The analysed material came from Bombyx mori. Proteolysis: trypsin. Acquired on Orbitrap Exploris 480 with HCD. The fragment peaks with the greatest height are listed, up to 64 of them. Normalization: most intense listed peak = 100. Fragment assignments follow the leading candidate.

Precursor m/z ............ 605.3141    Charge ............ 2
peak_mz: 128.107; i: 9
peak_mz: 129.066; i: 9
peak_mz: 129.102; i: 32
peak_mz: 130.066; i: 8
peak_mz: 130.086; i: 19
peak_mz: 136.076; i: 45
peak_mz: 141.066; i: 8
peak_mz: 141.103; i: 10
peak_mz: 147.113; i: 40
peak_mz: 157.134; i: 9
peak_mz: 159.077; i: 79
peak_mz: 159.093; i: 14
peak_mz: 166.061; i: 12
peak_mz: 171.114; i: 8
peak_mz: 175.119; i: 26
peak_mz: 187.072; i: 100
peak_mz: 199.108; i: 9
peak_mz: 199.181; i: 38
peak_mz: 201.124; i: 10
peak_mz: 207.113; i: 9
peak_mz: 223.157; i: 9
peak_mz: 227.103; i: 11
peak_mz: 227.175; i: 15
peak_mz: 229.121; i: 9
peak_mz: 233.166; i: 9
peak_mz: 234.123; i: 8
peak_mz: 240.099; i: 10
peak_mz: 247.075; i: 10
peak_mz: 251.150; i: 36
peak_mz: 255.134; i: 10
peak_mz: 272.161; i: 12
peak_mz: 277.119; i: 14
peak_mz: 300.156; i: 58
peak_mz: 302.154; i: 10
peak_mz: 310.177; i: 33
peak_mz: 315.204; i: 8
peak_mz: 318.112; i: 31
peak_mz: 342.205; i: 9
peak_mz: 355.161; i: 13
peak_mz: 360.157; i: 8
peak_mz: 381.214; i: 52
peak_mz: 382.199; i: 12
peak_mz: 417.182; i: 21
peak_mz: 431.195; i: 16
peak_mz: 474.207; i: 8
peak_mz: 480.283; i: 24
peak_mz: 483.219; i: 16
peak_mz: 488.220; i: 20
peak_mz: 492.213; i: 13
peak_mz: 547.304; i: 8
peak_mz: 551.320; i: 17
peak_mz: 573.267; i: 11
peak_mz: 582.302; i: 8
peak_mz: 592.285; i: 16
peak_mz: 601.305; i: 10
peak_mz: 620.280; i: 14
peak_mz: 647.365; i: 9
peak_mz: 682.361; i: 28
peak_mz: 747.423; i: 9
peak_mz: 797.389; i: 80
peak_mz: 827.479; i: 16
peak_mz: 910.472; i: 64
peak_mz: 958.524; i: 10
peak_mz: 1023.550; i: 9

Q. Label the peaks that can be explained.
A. y1 = 147.113, y2 = 310.177, y3 = 381.214, y4 = 480.283, y5 = 551.320, y6 = 682.361, y7 = 797.389, y8 = 910.472, y9 = 1023.550, b2 = 187.072, b3 = 300.156, y1-H2O = 129.102, y1-NH3 = 130.086, a2 = 159.077, a3 = 272.161, internal AV = 171.114, internal LL-CO = 199.181, internal LD-CO = 201.124, internal LL = 227.175, internal LD = 229.121, internal DM = 247.075, internal MAV = 302.154, internal DMA = 318.112, internal LLD = 342.205, internal LDM = 360.157, internal DMAV = 417.182, internal LDMA = 431.195, immonium Y = 136.076

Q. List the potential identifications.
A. DALLDMAVAYK, probability 99%

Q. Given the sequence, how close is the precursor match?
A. Computed m/z 605.3128, giving +2.1 ppm error.

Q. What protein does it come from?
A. Proteasome-associated protein ECM29-like protein (A0A8R2R823), residues 433 to 443.